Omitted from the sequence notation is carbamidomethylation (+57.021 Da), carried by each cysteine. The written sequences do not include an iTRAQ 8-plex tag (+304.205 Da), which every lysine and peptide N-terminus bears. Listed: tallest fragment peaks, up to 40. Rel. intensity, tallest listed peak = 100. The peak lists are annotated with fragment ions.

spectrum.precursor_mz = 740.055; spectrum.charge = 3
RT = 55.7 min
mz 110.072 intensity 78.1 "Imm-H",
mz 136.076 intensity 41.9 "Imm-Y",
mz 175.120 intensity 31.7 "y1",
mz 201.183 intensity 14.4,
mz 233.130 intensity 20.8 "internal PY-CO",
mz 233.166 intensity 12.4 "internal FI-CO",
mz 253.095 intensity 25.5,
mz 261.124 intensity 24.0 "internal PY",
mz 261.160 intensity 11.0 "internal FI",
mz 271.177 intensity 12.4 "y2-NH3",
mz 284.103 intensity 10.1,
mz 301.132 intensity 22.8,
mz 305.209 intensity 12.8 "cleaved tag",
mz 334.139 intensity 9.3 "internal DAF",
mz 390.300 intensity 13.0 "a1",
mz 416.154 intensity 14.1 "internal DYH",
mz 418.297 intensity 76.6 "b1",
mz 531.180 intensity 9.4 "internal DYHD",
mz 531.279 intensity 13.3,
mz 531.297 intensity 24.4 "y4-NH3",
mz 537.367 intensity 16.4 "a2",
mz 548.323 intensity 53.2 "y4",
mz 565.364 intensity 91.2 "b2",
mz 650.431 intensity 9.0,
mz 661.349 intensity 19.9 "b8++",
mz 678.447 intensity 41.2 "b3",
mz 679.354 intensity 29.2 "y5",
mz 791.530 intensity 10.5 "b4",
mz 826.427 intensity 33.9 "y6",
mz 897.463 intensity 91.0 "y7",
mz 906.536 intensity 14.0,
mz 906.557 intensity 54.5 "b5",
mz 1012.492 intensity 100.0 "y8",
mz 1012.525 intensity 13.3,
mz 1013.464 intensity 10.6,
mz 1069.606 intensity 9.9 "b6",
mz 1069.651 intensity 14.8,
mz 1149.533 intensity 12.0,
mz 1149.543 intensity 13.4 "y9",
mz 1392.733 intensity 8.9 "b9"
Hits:
  LFILDYHDAFMPYLR (prob. 99%)
Formula: C100[13C]7H156N23[15N]O25S
Theoretical neutral mass: 2217.1599 Da
Intensity explained: 86%
Order not shown by the fragments: P12-L14

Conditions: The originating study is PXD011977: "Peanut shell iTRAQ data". Biological source: Arachis hypogaea. Recorded for this sample: run type: fraction series; material: shell; extract: high-pH reversed-phase peptide fraction; itraq channels: mixed treatment conditions. Digested with trypsin. Mass spectrometer used: TripleTOF 5600.